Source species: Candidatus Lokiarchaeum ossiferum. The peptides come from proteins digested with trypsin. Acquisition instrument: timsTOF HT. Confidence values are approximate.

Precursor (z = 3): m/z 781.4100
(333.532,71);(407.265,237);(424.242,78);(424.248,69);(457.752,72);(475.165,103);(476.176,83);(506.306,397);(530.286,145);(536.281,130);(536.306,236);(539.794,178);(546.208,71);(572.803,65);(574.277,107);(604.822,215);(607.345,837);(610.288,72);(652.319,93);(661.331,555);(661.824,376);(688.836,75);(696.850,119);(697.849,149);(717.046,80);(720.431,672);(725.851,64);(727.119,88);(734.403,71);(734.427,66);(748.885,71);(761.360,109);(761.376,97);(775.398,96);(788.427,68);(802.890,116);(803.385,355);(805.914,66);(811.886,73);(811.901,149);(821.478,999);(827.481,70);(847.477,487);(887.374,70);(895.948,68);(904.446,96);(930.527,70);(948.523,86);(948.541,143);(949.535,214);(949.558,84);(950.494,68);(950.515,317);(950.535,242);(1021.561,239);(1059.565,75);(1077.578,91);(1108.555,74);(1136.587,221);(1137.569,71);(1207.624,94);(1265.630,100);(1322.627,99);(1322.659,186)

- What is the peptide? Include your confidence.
  #1 GVIVHPMITEEDAETIAEFLK (prob. 0.99)

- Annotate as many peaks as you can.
  407.265,y3
424.248,b8^2
475.165,internal TEED
506.306,b5
530.286,b10-H2O^2
536.306,y4
607.345,y5
652.319,b12-H2O^2
661.331,b12^2
688.836,y12-H2O^2
696.850,b13^2
697.849,y12^2
720.431,y6
734.403,b7
761.360,b14^2
775.398,parent-H2O^3
802.890,b15-H2O^2
811.886,b15^2
821.478,y7
847.477,b8
930.527,b9-H2O
948.541,b9
950.515,y8
1021.561,y9
1059.565,b10-H2O
1077.578,b10
1136.587,y10
1265.630,y11

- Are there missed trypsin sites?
  None were missed.

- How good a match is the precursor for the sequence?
  +8.8 ppm, based on a calculated m/z of 781.4031.

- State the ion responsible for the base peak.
  m/z 821.478 is labelled y7, which refers to the last 7 residues (TIAEFLK), charge 1+.

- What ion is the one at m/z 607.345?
  m/z 607.345 = y5; the last 5 residues (AEFLK), charge 1+.